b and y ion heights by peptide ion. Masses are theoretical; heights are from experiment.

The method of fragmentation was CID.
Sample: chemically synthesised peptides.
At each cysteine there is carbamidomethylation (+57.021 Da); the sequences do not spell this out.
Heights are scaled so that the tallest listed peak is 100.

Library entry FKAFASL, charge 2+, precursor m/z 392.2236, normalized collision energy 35
132.102 33 y1
219.134 52 y2
276.171 53 b2
290.171 29 y3
326.676 12 b6++
347.208 11 b3
437.239 6 y4
494.276 28 b4
508.277 48 y5
565.313 61 b5
636.372 14 y6
652.345 100 b6

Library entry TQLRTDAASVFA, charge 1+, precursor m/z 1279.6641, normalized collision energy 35
499.299 6 b4
565.298 2 y6
600.346 5 b5
680.325 3 y7
715.373 100 b6
786.410 7 b7
857.448 7 b8
937.474 7 y9
944.480 9 b9
1043.548 12 b10
1190.616 30 b11

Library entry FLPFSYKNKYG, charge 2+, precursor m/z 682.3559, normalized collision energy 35
239.103 3 y2
261.160 4 b2
430.219 1 y7++
481.241 2 y4
503.753 1 y8++
505.281 4 b4
552.280 100 y9++
563.308 5 b9++
592.313 2 b5
608.822 3 y10++
609.336 12 y5
644.840 23 b10++
755.376 2 b6
772.399 4 y6
859.431 7 y7
883.471 1 b7
1006.499 3 y8
1103.552 17 y9
1125.609 6 b9

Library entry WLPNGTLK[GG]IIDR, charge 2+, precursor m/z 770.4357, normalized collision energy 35
300.171 2 b2
403.230 1 y3
516.314 2 y4
620.854 100 y10++
677.396 3 y11++
758.452 2 y5
871.536 1 y6
1024.557 1 b8
1029.605 2 y8
1143.648 1 y9
1240.701 9 y10

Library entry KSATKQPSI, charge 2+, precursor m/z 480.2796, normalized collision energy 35
216.134 6 b2
219.134 11 y2
287.171 3 b3
316.187 61 y3
371.216 8 b7++
388.219 13 b4
414.732 45 b8++
416.232 4 y8++
444.245 13 y4
516.314 41 b5
572.340 11 y5
644.373 31 b6
673.388 14 y6
741.425 1 b7
744.425 32 y7
831.457 100 y8

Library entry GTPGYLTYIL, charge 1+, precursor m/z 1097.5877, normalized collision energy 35
589.298 8 b6
622.381 2 y5
690.346 8 b7
853.409 44 b8
939.519 96 y8
966.493 100 b9